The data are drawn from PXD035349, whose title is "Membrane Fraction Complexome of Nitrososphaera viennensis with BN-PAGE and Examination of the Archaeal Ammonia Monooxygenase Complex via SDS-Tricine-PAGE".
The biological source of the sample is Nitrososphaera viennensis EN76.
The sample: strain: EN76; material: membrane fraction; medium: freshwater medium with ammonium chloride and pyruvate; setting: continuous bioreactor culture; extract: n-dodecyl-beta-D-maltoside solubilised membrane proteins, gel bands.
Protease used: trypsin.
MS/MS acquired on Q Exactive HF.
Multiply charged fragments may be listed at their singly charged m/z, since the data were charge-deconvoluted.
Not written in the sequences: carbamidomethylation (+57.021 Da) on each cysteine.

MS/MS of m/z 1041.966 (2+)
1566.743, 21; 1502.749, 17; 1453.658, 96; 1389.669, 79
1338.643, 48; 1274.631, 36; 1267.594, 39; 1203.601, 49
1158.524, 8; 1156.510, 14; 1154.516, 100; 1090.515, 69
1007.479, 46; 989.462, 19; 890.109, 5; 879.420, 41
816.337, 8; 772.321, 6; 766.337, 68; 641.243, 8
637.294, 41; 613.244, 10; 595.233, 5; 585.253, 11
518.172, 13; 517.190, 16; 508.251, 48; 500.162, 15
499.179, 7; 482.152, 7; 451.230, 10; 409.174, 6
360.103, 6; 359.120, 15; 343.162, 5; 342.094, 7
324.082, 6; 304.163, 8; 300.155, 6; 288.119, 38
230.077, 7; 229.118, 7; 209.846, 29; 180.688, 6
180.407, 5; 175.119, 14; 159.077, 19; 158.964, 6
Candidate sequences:
1. SAENDIDAIM(ox)QLEEGFER (0.99)
Calculated monoisotopic mass: 2081.9212 Da; Matched intensity: 87%; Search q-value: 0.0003; Taxon: Nitrososphaera viennensis; Precursor neutral mass: 2081.917 Da; Stretches of unproven order: S1-A2, N4-D5
Matched peaks:
| m/z | ion |
|---|---|
| 159.077 | b(2) |
| 175.119 | y(1) |
| 229.118 | int(DI) |
| 230.077 | int(ND) |
| 288.119 | b(3) |
| 300.155 | int(IDA) |
| 304.163 | y(2) |
| 343.162 | int(NDI) |
| 359.120 | int(END) |
| 451.230 | y(3) |
| 499.179 | b(5)-H2O |
| 500.162 | b(5)-NH3 |
| 508.251 | y(4) |
| 517.190 | b(5) |
| 613.244 | b(6)-NH3 |
| 637.294 | y(5) |
| 766.337 | y(6) |
| 816.337 | b(8) |
| 879.420 | y(7) |
| 989.462 | y(8)-H2O |
| 1007.479 | y(8) |
| 1090.515 | y(9)-CH4SO |
| 1154.516 | y(9) |
| 1203.601 | y(10)-CH4SO |
| 1267.594 | y(10) |
| 1274.631 | y(11)-CH4SO |
| 1338.643 | y(11) |
| 1389.669 | y(12)-CH4SO |
| 1453.658 | y(12) |
| 1502.749 | y(13)-CH4SO |
| 1566.743 | y(13) |